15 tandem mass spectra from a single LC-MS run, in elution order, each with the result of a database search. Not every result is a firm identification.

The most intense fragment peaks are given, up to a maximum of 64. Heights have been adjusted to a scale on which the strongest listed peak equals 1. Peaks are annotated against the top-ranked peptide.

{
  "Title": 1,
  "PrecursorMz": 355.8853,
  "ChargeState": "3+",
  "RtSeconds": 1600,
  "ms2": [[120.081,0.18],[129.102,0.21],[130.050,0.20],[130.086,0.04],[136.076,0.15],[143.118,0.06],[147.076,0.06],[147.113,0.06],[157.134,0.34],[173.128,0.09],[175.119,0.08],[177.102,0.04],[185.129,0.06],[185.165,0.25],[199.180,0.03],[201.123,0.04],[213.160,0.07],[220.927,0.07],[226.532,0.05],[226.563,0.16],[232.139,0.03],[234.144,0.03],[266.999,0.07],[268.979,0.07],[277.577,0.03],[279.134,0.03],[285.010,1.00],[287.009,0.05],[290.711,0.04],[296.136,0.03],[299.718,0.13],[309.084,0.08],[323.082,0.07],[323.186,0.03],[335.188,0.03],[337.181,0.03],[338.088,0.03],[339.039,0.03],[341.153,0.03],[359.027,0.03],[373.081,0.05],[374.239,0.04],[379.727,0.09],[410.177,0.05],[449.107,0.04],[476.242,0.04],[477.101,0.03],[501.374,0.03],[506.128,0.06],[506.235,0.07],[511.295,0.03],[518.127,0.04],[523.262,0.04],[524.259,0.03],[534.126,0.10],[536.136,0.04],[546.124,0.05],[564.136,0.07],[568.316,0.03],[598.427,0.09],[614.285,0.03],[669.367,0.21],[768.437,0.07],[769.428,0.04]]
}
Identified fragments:
- 147.113: y1
- 374.239: y3
- 511.295: y4
- 568.316: y5
- 669.367: y6
- 335.188: y6++
- 768.437: y7
- 185.129: b2
- 129.102: y1-H2O
- 130.086: y1-NH3
- 157.134: a2
Ranked matches:
- AIIVTGHNLK | 98%
Chemical formula: C48H84N14O13; Monoisotopic mass: 1064.6342 Da; Intensity explained: 20%; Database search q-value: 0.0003; From protein: Hydroxylamine reductase (hcp, A0ABX5QUP9)

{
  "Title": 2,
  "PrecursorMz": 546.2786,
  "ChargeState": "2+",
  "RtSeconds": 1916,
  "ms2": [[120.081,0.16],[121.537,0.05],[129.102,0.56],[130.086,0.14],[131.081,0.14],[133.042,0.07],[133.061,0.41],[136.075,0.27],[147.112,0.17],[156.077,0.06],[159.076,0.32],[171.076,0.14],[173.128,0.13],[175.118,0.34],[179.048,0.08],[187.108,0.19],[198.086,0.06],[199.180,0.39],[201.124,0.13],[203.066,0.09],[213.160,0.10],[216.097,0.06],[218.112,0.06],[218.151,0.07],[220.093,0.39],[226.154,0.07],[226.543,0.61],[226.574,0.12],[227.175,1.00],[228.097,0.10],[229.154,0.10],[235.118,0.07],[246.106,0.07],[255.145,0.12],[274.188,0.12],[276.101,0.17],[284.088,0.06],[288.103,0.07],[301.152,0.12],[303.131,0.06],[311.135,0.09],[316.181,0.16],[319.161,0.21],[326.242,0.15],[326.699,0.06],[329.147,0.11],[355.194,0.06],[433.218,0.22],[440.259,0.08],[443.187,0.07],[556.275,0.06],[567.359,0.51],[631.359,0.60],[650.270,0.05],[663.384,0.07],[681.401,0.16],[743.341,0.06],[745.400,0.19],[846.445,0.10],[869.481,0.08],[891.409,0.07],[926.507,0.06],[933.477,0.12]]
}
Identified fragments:
- 175.118: y1
- 274.188: y2
- 631.359: y5
- 316.181: y5++
- 745.400: y6
- 846.445: y7
- 933.477: y8
- 159.076: b2
- 246.106: b3
- 567.359: y5-CH4SO
- 681.401: y6-CH4SO
- 869.481: y8-CH4SO
- 926.507: y9-CH4SO
- 228.097: b3-H2O
- 329.147: b4-H2O
- 443.187: b5-H2O
- 131.081: a2
- 218.112: a3
- 303.131: STN internal
Ranked matches:
- TGSTNPM[Oxidation]IVR | 99%
Chemical formula: C44H78N14O16S; Monoisotopic mass: 1090.5441 Da; Intensity explained: 31%; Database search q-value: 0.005; From protein: GLUG domain-containing protein (CBS1_07545, A0ABX5QT97)

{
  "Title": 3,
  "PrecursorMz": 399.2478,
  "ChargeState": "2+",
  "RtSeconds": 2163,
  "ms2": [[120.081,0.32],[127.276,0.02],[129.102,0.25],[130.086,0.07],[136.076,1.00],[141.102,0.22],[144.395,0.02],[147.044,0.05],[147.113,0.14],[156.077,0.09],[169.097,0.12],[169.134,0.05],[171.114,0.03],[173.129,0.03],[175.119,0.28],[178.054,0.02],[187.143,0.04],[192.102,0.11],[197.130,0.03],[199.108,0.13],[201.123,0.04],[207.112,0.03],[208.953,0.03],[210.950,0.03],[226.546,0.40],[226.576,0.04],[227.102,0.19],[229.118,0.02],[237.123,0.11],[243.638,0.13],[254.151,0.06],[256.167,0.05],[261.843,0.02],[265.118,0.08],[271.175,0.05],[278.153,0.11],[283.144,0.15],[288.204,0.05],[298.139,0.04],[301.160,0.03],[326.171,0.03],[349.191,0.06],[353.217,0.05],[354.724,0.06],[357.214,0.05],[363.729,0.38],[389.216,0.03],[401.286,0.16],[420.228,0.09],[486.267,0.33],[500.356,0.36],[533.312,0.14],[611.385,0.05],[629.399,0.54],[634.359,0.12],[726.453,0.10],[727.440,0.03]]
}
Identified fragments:
- 175.119: y1
- 288.204: y2
- 401.286: y3
- 500.356: y4
- 629.399: y5
- 726.453: y6
- 363.729: y6++
- 169.097: b2
- 298.139: b3
- 271.175: y2-NH3
- 611.385: y5-H2O
- 354.724: y6-H2O++
- 141.102: a2
- 326.171: PEV internal
Ranked matches:
- APEVIIR | 99%
Chemical formula: C36H64N10O10; Monoisotopic mass: 796.4807 Da; Intensity explained: 33%; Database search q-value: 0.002; From protein: DNA-directed RNA polymerase subunit beta' (rpoC, A0ABX5QT54)

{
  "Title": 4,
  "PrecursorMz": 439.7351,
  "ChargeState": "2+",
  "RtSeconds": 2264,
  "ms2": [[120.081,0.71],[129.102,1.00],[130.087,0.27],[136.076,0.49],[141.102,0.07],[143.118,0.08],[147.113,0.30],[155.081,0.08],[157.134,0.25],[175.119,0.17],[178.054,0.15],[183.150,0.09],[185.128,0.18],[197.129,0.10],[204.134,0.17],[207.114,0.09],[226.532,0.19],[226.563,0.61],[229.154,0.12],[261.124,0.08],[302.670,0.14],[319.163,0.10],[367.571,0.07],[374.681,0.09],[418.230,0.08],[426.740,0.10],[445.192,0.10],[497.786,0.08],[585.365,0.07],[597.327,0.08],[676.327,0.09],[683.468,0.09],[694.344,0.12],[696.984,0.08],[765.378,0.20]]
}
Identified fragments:
- 147.113: y1
- 204.134: y2
- 319.163: y3
- 418.230: y4
- 694.344: y6
- 765.378: y7
- 185.128: b2
- 129.102: y1-H2O
- 130.087: y1-NH3
- 676.327: y6-H2O
- 374.681: y7-NH3++
- 157.134: a2
- 120.081: imm F
Ranked matches:
- LAEFVDGK | 99%
Chemical formula: C40H63N9O13; Monoisotopic mass: 877.4545 Da; Intensity explained: 53%; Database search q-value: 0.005; From protein: S9 family peptidase (CBS1_05300, A0ABX5QRZ7)

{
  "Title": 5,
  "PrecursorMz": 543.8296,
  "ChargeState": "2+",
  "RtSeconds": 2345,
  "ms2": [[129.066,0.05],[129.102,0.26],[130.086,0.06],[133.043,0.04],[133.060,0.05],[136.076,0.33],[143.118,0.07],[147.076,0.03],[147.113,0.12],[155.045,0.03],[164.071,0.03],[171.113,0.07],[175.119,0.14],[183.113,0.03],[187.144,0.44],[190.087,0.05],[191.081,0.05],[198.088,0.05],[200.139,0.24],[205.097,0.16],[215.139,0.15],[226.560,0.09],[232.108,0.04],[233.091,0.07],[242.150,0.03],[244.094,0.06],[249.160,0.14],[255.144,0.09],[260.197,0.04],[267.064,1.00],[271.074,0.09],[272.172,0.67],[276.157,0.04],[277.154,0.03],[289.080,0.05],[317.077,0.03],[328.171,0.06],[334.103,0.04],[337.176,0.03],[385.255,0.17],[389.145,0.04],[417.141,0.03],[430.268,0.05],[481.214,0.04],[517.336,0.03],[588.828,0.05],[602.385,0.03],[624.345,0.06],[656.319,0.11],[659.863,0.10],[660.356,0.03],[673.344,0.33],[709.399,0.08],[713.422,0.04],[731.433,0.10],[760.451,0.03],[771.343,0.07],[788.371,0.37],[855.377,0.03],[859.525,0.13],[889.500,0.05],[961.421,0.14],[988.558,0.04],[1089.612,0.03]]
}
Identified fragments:
- 147.113: y1
- 260.197: y2
- 602.385: y6
- 731.433: y7
- 859.525: y8
- 430.268: y8++
- 129.102: y1-H2O
- 130.086: y1-NH3
- 713.422: y7-H2O
- 200.139: a2
Ranked matches:
- NIKELSAALK | 80%

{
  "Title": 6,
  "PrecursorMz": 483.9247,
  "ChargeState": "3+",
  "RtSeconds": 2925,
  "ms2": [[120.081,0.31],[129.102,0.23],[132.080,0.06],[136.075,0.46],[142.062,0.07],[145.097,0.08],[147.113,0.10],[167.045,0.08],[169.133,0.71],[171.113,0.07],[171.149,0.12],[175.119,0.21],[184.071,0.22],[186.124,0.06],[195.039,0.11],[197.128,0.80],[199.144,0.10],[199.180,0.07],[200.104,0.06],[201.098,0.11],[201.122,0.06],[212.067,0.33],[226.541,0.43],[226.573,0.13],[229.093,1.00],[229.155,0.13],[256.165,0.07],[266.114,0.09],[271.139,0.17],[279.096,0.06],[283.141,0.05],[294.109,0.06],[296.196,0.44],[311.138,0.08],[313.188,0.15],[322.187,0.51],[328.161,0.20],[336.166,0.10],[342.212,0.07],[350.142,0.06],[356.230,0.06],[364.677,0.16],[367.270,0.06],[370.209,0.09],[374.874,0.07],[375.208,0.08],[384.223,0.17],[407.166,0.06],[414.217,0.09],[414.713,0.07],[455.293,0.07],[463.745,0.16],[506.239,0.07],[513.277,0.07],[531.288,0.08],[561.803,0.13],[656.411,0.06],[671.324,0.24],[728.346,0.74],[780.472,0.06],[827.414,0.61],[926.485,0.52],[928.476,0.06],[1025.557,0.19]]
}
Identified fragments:
- 175.119: y1
- 322.187: y2
- 671.324: y5
- 336.166: y5++
- 728.346: y6
- 364.677: y6++
- 827.414: y7
- 926.485: y8
- 463.745: y8++
- 1025.557: y9
- 513.277: y9++
- 561.803: y10++
- 374.874: y10+++
- 229.093: b2
- 328.161: b3
- 212.067: b2-NH3
- 311.138: b3-NH3
- 201.098: a2
- 169.133: VP-CO internal
- 171.149: VV-CO internal
- 197.128: VP internal
- 199.144: VV internal
- 256.165: VVG internal
- 296.196: VPV internal
- 407.166: GPHD internal
- 120.081: imm F
- 375.208: y10+++ 13C
Ranked matches:
- NNVPVVVGPHDFR | 99%
Chemical formula: C65H100N20O18; Monoisotopic mass: 1448.7524 Da; Intensity explained: 67%; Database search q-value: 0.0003; From protein: Amidohydrolase (CBS1_09760, A0ABX5QU55)

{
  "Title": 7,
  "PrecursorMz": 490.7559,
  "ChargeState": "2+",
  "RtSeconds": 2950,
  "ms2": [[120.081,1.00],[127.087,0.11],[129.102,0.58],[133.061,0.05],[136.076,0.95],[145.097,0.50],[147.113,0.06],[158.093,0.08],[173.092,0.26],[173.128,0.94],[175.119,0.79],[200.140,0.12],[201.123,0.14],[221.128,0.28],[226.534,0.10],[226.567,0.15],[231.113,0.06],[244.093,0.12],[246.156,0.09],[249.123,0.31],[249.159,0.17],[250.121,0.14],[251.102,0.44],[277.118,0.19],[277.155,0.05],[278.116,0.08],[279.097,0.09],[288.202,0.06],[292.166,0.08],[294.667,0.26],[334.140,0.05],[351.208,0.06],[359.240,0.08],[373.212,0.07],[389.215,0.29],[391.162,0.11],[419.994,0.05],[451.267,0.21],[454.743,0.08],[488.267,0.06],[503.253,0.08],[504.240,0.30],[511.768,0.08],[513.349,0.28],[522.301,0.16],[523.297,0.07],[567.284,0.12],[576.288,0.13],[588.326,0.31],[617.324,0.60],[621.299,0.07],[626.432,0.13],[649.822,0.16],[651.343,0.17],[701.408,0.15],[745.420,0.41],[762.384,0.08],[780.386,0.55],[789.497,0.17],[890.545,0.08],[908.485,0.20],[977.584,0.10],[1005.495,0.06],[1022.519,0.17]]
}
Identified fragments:
- 175.119: y1
- 246.156: y2
- 359.240: y3
- 522.301: y4
- 651.343: y5
- 780.386: y6
- 201.123: b2
- 158.093: y1-NH3
- 762.384: y6-H2O
- 173.128: a2
- 136.076: imm Y
Ranked matches:
- SIEEYIAR | 99%
Chemical formula: C43H69N11O15; Monoisotopic mass: 979.4975 Da; Intensity explained: 29%; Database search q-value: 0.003; From protein: NADH-quinone oxidoreductase subunit NuoF (CBS1_03035, A0ABX5QRD5)

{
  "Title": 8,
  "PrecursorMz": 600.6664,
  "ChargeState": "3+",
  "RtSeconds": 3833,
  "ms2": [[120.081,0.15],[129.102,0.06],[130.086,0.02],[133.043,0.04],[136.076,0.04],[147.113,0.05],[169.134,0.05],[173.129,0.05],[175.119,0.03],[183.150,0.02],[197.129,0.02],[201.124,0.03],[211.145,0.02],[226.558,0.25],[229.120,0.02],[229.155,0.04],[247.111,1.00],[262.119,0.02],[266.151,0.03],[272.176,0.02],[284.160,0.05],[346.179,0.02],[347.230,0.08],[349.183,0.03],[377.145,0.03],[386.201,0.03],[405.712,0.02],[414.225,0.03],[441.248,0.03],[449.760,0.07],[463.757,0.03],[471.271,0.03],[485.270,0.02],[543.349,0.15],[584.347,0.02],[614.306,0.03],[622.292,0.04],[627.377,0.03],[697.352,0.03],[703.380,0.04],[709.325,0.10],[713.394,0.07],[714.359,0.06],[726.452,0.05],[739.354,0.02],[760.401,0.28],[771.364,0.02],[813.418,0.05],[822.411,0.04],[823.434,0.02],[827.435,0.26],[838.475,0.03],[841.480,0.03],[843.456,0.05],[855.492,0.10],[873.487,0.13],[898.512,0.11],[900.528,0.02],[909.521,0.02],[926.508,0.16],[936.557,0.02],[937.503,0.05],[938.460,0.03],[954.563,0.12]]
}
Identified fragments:
- 147.113: y1
- 347.230: y3
- 543.349: y5
- 272.176: y5++
- 703.380: y6
- 760.401: y7
- 873.487: y8
- 843.456: y15++
- 201.124: b2
- 471.271: b4
- 584.347: b5
- 713.394: b6
- 827.435: b7
- 414.225: b7++
- 926.508: b8
- 463.757: b8++
- 129.102: y1-H2O
- 130.086: y1-NH3
- 855.492: y8-H2O
- 405.712: b7-NH3++
- 173.129: a2
- 898.512: a8
- 266.151: PVS-H2O internal
- 284.160: PVS internal
- 133.043: imm C(cam)
Ranked matches:
- ISNRLENVLGC[Carbamidomethyl]PVSIK isolated at M+1 | 99%
Chemical formula: C77H135N23O24S; Monoisotopic mass: 1797.9771 Da; Intensity explained: 41%; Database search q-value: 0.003; From protein: 2-C-methyl-D-erythritol 2,4-cyclodiphosphate synthase (ispF, A0AAE5XCH9)

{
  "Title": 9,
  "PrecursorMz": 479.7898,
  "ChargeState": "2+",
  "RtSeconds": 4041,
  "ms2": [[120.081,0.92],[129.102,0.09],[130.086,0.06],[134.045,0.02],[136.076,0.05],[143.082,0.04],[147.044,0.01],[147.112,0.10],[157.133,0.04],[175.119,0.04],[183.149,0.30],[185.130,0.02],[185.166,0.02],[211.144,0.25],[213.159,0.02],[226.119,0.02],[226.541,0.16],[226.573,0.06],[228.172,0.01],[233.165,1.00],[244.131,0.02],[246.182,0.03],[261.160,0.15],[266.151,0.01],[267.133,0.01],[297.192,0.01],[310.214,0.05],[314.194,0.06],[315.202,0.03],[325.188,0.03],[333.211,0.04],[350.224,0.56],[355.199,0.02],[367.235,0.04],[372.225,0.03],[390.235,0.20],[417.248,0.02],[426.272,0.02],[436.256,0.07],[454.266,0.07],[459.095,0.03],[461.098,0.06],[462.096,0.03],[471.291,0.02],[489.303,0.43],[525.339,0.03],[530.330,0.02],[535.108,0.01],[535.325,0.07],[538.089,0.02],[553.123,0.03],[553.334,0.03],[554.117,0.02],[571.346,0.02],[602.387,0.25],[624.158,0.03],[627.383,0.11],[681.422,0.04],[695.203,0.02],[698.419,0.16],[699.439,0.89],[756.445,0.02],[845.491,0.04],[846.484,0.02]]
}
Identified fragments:
- 175.119: y1
- 417.248: y3
- 530.330: y4
- 627.383: y5
- 314.194: y5++
- 698.419: y6
- 845.491: y7
- 261.160: b2
- 233.165: a2
- 120.081: imm F
Ranked matches:
- LFAPIIER | 85%
Chemical formula: C46H75N11O11; Monoisotopic mass: 957.5648 Da; Intensity explained: 35%; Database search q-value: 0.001; From protein: Alanine--tRNA ligase (alaS, A0AAE5XBR6)

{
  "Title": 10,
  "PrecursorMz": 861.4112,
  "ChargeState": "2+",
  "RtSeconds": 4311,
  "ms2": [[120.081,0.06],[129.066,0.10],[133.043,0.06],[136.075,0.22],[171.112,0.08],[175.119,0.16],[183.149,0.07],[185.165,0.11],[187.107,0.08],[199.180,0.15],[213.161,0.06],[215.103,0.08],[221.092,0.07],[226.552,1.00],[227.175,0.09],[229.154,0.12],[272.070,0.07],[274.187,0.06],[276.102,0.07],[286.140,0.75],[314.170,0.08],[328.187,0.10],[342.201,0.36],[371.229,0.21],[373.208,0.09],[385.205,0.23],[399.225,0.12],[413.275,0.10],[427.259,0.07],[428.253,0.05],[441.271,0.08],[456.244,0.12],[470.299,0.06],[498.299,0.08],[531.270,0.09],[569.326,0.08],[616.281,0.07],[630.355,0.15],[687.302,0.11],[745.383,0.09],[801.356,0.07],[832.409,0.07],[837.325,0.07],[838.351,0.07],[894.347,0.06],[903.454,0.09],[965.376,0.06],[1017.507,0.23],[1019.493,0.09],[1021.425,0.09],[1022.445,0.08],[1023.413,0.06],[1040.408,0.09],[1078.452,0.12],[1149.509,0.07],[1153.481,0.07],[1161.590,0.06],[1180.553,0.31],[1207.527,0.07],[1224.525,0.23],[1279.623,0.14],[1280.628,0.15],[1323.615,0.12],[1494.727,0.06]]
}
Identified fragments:
- 838.351: y8
- 1040.408: y10
- 1153.481: y11
- 1224.525: y12
- 1323.615: y13
- 171.112: b2
- 286.140: b3
- 399.225: b4
- 498.299: b5
- 569.326: b6
- 129.066: y2-H2O
- 1280.628: b12-H2O
- 371.229: a4
- 470.299: a5
- 328.187: DLV internal
- 385.205: GDLV internal
- 136.075: imm Y
Ranked matches:
- IGDLVAISDHYNGYGAG | 90%
Chemical formula: C76H112N20O26; Monoisotopic mass: 1720.8057 Da; Intensity explained: 33%; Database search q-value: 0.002; From protein: DUF4438 domain-containing protein (CBS1_09880, A0AAE5XDD6)

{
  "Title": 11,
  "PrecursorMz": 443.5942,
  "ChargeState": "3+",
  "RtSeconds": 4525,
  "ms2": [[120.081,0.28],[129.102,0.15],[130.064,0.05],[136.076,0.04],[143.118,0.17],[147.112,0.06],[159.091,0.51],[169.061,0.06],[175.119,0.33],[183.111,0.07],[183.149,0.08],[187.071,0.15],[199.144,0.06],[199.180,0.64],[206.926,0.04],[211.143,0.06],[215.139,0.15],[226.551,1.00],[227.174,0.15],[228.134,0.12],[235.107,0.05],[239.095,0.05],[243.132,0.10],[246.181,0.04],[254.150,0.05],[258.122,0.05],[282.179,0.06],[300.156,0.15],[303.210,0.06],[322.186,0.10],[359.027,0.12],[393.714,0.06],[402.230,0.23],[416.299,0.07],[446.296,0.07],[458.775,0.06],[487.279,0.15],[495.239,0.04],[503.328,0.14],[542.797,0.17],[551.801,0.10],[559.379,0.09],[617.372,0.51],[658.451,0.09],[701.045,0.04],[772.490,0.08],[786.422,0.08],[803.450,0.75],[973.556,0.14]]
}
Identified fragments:
- 175.119: y1
- 303.210: y2
- 416.299: y3
- 503.328: y4
- 617.372: y5
- 803.450: y6
- 402.230: y6++
- 458.775: y7++
- 973.556: y8
- 487.279: y8++
- 551.801: y9++
- 227.174: b2
- 786.422: y6-NH3
- 393.714: y6-NH3++
- 542.797: y9-H2O++
- 199.180: a2
- 169.061: EG-H2O internal
- 187.071: EG internal
- 215.139: LE-CO internal
- 243.132: LE internal
- 300.156: LEG internal
- 159.091: imm W
Ranked matches:
- LLEGIWNSLKR | 99%
Chemical formula: C61H101N17O16; Monoisotopic mass: 1327.7612 Da; Intensity explained: 60%; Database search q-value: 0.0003; From protein: Aldo/keto reductase (CBS1_02535, A0ABX5QQV1)

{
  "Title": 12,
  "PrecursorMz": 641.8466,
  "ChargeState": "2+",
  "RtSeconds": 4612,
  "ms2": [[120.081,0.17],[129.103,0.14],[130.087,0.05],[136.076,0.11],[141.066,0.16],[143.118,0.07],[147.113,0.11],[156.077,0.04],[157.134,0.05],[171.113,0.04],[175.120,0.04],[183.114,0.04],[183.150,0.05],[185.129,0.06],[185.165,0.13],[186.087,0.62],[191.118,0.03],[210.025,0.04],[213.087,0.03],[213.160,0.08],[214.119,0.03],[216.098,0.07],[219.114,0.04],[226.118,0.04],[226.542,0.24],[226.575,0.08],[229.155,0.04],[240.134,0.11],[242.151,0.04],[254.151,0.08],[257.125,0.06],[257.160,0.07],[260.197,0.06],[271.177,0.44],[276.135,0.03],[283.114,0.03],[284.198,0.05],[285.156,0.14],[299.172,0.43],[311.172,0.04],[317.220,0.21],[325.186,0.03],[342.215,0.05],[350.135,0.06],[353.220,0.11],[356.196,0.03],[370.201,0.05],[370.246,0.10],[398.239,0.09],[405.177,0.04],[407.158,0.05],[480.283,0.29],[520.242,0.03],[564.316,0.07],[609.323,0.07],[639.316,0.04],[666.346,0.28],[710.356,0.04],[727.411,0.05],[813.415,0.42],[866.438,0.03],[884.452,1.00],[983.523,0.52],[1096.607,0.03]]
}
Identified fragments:
- 147.113: y1
- 260.197: y2
- 317.220: y3
- 480.283: y4
- 609.323: y5
- 666.346: y6
- 813.415: y7
- 884.452: y8
- 983.523: y9
- 1096.607: y10
- 186.087: b3
- 299.172: b4
- 398.239: b5
- 129.103: y1-H2O
- 130.087: y1-NH3
- 866.438: y8-H2O
- 271.177: a4
- 370.246: a5
- 143.118: VA-CO internal
- 157.134: AL-CO internal
- 171.113: VA internal
- 185.129: AL internal
- 185.165: LV-CO internal
- 191.118: AF-CO internal
- 213.160: LV internal
- 219.114: AF internal
- 242.151: GAL internal
- 276.135: AFG internal
- 284.198: ALV internal
- 350.135: GEY internal
- 405.177: AFGE internal
- 407.158: GEYG internal
- 120.081: imm F
- 136.076: imm Y
Ranked matches:
- GGALVAFGEYGLK isolated at M+1 | 99%
Chemical formula: C60H92N14O17; Monoisotopic mass: 1280.6765 Da; Intensity explained: 76%; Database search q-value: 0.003; From protein: Large ribosomal subunit protein uL16 (rplP, A0ABX5QRI1)

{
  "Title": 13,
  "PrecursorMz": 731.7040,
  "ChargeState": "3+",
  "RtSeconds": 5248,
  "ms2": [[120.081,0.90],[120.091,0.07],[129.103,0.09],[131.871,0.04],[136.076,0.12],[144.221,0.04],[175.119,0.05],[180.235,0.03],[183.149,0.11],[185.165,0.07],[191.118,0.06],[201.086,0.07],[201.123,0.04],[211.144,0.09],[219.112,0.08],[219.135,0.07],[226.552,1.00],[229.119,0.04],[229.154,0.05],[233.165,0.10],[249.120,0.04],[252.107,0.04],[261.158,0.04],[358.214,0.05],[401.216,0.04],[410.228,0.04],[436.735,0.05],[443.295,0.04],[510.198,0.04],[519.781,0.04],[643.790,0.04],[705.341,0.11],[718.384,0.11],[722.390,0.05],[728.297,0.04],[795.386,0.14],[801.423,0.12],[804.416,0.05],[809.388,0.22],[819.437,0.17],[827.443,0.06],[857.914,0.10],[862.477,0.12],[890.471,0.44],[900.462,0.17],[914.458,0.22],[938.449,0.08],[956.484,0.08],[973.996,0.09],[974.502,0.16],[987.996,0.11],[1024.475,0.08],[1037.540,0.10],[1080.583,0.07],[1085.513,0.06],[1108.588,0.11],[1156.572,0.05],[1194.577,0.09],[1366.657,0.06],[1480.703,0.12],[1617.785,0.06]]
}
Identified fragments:
- 219.135: y2
- 827.443: y8
- 956.484: y9
- 1085.513: y10
- 1156.572: y11
- 718.384: b6
- 819.437: b7
- 410.228: b7++
- 890.471: b8
- 1037.540: b9
- 1108.588: b10
- 1366.657: b12
- 1480.703: b14
- 1617.785: b15
- 809.388: b15++
- 857.914: b16++
- 914.458: b17++
- 987.996: b18++
- 201.123: y2-H2O
- 801.423: b7-H2O
- 401.216: b7-H2O++
- 436.735: b8-H2O++
- 862.477: a8
- 1080.583: a10
- 183.149: PI-CO internal
- 191.118: AF-CO internal
- 201.086: AE internal
- 211.144: PI internal
- 219.112: AF internal
- 233.165: IF-CO internal
- 252.107: GGH internal
- 261.158: IF internal
- 358.214: PIF internal
- 120.081: imm F
Ranked matches:
- TRLAFETAFAEEGGHPIFLS | 99%
Chemical formula: C101H149N25O30; Monoisotopic mass: 2192.0902 Da; Intensity explained: 60%; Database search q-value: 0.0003; From protein: Ornithine carbamoyltransferase (argF, A0ABX5QQI8)

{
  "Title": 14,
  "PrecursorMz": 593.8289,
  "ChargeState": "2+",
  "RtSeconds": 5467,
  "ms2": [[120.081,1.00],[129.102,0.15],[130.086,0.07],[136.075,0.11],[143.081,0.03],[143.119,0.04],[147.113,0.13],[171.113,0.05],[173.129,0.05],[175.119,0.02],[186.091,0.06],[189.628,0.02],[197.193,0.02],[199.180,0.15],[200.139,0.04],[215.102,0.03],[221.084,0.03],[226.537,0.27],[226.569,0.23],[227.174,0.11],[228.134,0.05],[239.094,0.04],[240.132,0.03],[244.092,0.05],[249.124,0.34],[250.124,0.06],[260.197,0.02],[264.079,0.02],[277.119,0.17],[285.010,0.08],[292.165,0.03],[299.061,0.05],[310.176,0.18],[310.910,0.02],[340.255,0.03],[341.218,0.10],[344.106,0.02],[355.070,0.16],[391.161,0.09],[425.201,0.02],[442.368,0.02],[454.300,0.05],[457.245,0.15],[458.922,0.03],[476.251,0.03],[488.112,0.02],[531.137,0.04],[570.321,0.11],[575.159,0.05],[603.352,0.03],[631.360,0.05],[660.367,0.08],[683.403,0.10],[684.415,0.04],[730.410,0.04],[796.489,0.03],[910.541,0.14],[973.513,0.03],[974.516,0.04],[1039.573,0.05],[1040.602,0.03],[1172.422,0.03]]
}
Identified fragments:
- 147.113: y1
- 310.176: y2
- 457.245: y3
- 570.321: y4
- 683.403: y5
- 796.489: y6
- 910.541: y7
- 1039.573: y8
- 277.119: b2
- 391.161: b3
- 730.410: b6
- 129.102: y1-H2O
- 130.086: y1-NH3
- 292.165: y2-H2O
- 249.124: a2
- 199.180: LL-CO internal
- 200.139: NL-CO internal
- 227.174: LL internal
- 228.134: NL internal
- 244.092: EN internal
- 341.218: NLL internal
- 454.300: NLLL internal
- 120.081: imm F
- 136.075: imm Y
Ranked matches:
- FENLLLFYK | 99%
Chemical formula: C60H87N11O14; Monoisotopic mass: 1185.6434 Da; Intensity explained: 64%; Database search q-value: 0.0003; From protein: Carbohydrate ABC transporter permease (CBS1_09110, A0AAE5XDI3)

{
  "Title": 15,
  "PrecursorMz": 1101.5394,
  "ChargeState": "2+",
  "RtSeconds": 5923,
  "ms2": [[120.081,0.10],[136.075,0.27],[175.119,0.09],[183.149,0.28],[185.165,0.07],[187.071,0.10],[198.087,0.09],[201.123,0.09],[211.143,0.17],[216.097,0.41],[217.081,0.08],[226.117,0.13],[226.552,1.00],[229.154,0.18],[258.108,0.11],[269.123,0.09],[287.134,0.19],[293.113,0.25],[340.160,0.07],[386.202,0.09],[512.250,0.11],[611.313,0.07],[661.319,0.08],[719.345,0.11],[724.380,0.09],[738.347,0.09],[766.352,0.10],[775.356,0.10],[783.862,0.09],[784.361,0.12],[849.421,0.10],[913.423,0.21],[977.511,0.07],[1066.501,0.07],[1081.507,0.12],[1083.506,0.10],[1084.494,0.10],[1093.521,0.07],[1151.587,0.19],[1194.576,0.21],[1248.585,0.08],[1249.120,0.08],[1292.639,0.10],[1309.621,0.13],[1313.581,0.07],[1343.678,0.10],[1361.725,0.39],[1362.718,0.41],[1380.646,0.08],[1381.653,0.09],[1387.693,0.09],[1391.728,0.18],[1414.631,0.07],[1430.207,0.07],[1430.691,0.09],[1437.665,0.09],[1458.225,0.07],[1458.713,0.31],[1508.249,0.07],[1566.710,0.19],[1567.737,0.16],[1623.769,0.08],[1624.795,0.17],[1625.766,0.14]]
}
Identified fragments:
- 217.081: b2
- 766.352: b8
- 913.423: b9
- 1081.507: b11
- 1194.576: b12
- 1309.621: b13
- 1380.646: b14
- 1437.665: b15
- 719.345: b15++
- 1566.710: b16
- 783.862: b16++
- 775.356: b16-NH3++
- 738.347: a8
- 120.081: imm F
- 136.075: imm Y
- 784.361: b16++ 13C
- 1381.653: b14 13C
Ranked matches:
- TDANGVAHFPAIDAGEYEVII | 90%
Chemical formula: C99H148N24O33; Monoisotopic mass: 2201.0641 Da; Intensity explained: 23%; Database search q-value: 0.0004; From protein: Peptidase S8 (CBS1_04240, A0ABX5QRB4)

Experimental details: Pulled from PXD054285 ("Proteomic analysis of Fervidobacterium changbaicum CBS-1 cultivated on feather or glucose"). This sample is of Fervidobacterium changbaicum origin. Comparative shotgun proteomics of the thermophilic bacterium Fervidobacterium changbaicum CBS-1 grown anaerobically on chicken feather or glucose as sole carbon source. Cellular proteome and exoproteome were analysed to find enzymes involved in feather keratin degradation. The sample: strain: CBS-1; genome: CP026721. Digestion enzyme: trypsin. Instrument of acquisition: Orbitrap Exploris 480.